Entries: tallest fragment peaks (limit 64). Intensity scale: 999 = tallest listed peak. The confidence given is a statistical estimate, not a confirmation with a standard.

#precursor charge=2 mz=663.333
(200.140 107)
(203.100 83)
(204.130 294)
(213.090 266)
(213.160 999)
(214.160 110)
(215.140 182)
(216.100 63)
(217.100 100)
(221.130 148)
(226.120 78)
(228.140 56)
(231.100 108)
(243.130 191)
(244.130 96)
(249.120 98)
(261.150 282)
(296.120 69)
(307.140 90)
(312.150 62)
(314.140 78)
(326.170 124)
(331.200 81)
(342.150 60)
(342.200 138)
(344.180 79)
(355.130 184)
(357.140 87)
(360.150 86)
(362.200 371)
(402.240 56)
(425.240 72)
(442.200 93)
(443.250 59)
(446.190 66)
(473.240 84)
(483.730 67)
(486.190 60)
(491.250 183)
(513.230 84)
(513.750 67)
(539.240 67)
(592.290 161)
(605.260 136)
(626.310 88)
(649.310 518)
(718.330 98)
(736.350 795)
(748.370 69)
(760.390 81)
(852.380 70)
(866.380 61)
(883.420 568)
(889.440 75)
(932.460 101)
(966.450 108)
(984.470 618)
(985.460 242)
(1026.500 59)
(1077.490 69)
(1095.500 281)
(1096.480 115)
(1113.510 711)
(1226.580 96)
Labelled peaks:
| m/z | ion |
|---|---|
| 362.200 | y3 |
| 491.250 | y4 |
| 592.290 | y5 |
| 649.310 | y6 |
| 736.350 | y7 |
| 883.420 | y8 |
| 984.470 | y9 |
| 1113.510 | y10 |
| 1226.580 | y11 |
| 213.160 | b2 |
| 342.200 | b3 |
| 443.250 | b4 |
| 244.130 | y2-17 |
| 473.240 | y4-18 |
| 718.330 | y7-18 |
| 866.380 | y8-17 |
| 966.450 | y9-18 |
| 483.730 | y9-18^2 |
| 1095.500 | y10-18 |
| 1096.480 | y10-17 |
| 425.240 | b4-18 |
| 216.100 | internal-TN |
| 231.100 | internal-ET |
| 326.170 | internal-LET-18 |
| 344.180 | internal-LET |
| 446.190 | internal-TETN |
Top hit: VLETFSGTETNK - very high
Formula: C57H92N14O22
Theoretical neutral mass: 1324.6511 Da
Explained intensity: 61%
Bond coverage: 9 of 11
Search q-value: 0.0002
From protein: GTP:AMP phosphotransferase AK3, mitochondrial (Ak3, P29411)
Species: Rattus norvegicus
Precursor neutral mass: 1324.651 Da
Specificity: one end was not made by the enzyme

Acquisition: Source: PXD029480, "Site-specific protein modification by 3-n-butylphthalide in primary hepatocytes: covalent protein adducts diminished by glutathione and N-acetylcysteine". Sample organism: Rattus norvegicus. The protease used was trypsin. Instrument used: Q Exactive HF-X.